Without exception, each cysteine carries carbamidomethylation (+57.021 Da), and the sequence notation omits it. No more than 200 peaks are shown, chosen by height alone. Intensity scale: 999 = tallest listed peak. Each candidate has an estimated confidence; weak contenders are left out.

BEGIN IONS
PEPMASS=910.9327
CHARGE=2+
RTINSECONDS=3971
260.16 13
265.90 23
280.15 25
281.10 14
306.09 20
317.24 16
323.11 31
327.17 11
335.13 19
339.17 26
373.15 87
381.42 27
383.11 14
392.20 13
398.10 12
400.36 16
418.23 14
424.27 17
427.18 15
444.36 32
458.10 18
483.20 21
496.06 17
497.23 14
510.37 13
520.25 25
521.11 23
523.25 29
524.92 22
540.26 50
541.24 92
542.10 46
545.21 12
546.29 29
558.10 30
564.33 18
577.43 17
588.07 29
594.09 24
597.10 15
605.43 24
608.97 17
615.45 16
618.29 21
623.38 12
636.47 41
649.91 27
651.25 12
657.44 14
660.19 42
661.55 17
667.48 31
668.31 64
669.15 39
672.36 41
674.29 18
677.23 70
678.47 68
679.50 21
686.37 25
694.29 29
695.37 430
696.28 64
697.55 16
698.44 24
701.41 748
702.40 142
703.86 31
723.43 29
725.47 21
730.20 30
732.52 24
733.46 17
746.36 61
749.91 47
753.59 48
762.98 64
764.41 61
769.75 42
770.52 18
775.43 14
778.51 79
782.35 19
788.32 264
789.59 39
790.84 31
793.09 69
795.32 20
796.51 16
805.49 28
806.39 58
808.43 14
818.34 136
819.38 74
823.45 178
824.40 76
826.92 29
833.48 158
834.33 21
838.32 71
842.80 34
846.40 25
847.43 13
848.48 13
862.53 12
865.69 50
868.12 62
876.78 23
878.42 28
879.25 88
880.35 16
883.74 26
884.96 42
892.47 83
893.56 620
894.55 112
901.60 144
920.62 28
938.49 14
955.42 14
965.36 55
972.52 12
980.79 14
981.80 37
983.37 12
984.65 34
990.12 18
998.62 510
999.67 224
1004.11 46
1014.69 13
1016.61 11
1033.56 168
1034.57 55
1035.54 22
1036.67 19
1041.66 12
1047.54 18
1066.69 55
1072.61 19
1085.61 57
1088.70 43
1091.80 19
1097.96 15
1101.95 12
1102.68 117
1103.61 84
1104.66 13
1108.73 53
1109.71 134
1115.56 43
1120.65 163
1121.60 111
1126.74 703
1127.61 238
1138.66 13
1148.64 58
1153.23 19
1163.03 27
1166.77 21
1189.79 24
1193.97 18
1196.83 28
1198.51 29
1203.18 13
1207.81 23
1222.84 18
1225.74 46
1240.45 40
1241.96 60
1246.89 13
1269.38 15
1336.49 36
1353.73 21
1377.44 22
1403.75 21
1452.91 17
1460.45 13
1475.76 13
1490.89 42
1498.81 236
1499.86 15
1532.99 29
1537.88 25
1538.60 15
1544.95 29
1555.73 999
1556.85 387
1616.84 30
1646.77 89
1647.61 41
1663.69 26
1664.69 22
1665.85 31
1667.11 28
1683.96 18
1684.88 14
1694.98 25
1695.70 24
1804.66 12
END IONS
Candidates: {"HQGPCDQPLSPCLGVR": "99%"}
Mods: only the fixed ones
Formula: C75H121N25O24S2
Calculated monoisotopic mass: 1819.8458 Da
Backbone bonds with an ion: 9 of 15
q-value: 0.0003
Precursor neutral mass: 1819.851 Da
Fragment annotation: [(444.36, "y4"), (701.41, "y6"), (788.32, "y7"), (901.60, "y8"), (998.62, "y9"), (1126.74, "y10"), (1498.81, "y13"), (1555.73, "y14"), (695.37, "b6"), (823.45, "b7"), (1033.56, "b9"), (1120.65, "b10"), (1646.77, "b15"), (1108.73, "y10-H2O"), (1109.71, "y10-NH3"), (1537.88, "y14-H2O"), (1665.85, "y15-H2O"), (833.48, "y15-H2O^2"), (805.49, "b7-H2O"), (806.39, "b7-NH3"), (1102.68, "b10-H2O"), (892.47, "a8"), (696.28, "b6+i"), (702.40, "y6+i"), (824.40, "b7+i"), (999.67, "y9+i"), (1034.57, "b9+i"), (1103.61, "b10-H2O+i"), (1121.60, "b10+i"), (1127.61, "y10+i"), (1499.86, "y13+i"), (1556.85, "y14+i"), (1647.61, "b15+i")]

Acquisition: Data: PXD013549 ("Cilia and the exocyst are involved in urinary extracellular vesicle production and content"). Species of origin: Canis lupus familiaris. Sample conditions: strain: MDCK; material: extracellular vesicles from conditioned medium; medium: MEM with 5% exosome-depleted FBS; extract: ultracentrifugation pellet, tryptic digest. The protease used was trypsin. The instrument in this experiment was LTQ Orbitrap Elite. Low-resolution MS/MS; allow 0.5 m/z on fragment masses.